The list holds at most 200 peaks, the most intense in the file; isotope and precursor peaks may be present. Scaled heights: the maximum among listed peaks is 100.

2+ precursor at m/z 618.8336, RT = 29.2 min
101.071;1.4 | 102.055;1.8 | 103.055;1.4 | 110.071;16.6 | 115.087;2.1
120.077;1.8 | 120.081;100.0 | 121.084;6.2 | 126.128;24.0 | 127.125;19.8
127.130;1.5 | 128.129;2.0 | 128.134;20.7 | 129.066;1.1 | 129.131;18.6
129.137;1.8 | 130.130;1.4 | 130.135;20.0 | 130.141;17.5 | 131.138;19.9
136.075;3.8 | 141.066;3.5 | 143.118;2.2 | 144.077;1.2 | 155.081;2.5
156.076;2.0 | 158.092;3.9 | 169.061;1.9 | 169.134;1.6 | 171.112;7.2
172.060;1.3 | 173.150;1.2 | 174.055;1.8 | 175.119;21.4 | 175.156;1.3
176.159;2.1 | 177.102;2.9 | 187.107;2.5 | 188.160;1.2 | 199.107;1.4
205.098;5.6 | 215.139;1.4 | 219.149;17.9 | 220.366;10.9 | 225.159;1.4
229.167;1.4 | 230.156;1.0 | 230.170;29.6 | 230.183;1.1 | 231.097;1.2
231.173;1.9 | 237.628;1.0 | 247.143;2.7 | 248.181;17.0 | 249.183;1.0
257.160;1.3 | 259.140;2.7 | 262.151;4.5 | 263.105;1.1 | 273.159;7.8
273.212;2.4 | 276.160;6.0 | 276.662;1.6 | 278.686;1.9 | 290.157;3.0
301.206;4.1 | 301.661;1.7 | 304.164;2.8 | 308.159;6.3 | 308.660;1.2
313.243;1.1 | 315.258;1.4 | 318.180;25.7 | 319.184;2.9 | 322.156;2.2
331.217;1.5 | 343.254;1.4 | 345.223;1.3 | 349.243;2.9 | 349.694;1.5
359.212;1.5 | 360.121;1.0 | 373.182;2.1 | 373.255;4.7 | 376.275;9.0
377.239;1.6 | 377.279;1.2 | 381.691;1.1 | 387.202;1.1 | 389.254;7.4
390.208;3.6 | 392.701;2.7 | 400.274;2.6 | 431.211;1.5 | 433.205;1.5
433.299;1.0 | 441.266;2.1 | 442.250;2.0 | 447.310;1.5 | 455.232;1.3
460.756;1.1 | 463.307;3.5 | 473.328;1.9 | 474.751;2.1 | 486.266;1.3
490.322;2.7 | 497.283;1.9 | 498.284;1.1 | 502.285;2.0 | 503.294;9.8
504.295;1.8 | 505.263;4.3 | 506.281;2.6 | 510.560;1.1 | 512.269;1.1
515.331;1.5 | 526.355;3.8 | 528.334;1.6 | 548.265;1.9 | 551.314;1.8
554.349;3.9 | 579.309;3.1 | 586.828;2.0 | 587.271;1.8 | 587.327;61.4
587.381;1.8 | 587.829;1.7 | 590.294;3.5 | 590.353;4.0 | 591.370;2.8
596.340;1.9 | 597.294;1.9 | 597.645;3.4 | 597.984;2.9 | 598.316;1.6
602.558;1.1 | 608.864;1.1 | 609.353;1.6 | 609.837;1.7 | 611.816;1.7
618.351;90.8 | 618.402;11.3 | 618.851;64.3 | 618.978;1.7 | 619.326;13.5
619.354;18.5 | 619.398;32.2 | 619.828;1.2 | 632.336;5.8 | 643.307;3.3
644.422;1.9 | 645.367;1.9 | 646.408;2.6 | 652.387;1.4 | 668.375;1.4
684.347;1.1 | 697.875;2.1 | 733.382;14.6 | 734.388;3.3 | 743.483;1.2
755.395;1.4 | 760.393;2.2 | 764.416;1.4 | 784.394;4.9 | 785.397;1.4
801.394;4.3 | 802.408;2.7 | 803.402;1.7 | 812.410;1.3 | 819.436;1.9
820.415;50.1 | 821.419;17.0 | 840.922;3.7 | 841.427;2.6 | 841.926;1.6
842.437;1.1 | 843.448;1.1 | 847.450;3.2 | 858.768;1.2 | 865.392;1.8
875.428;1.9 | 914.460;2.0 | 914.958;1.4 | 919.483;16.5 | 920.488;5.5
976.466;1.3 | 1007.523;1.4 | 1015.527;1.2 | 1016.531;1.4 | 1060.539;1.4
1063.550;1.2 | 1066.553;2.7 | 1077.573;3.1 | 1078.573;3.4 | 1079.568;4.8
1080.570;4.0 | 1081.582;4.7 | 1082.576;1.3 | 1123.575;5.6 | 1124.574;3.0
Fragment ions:
y1	175.12
y2	262.15
y3	390.21
y4	503.29
y5	632.34
y6	733.38
y7	820.42
y8	919.48
y9	1066.55
y10	1123.58
b2	171.11
b3	318.18
b8	847.45
y1-NH3	158.09
y3-NH3	373.18
y5-NH3^2+	308.16
y7-H2O	802.41
b5-H2O	486.27
a2	143.12
internal GF-CO	177.10
internal VS	187.11
internal GF	205.10
internal FV-CO	219.15
internal TE	231.10
internal FV	247.14
internal GFV	304.16
internal STEL	431.21
imm(Q)	101.07
imm(E)	102.06
imm(F)	120.08
reporter ion	126.13
reporter ion	127.13
reporter ion	127.13
reporter ion	128.13
reporter ion	128.13
reporter ion	129.13
reporter ion	129.14
reporter ion	130.13
reporter ion	130.14
reporter ion	130.14
reporter ion	131.14
imm(F) isotope	121.08
y5-NH3^2+ isotope	308.66
b3 isotope	319.18
y4 isotope	504.30
y6 isotope	734.39
y7 isotope	821.42
y8 isotope	920.49
y10 isotope	1124.57
Possible identities:
1. LGFVSTELQSR, probability 99%
Molecular formula: C54H89N15O18 | Theoretical neutral mass: 1235.6510 Da | Error: +1.3 ppm | Cleavages seen: 10 of 10 | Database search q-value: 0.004

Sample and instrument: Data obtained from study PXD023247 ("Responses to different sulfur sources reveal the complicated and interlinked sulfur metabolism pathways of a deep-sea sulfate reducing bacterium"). Sample from Oceanidesulfovibrio marinus. Cells lysed by sonication in 8 M urea; reduced, alkylated, trypsin digested; TMT labelled, pooled; high-pH reverse-phase fractionation; nanoLC-MS/MS on Q Exactive Plus, NSI positive mode, data-dependent acquisition. Recorded for this sample: run type: fraction series; strain: CS1; material: cells. Digestion: trypsin. Peptides were fragmented with HCD and the spectra were recorded on Q Exactive Plus.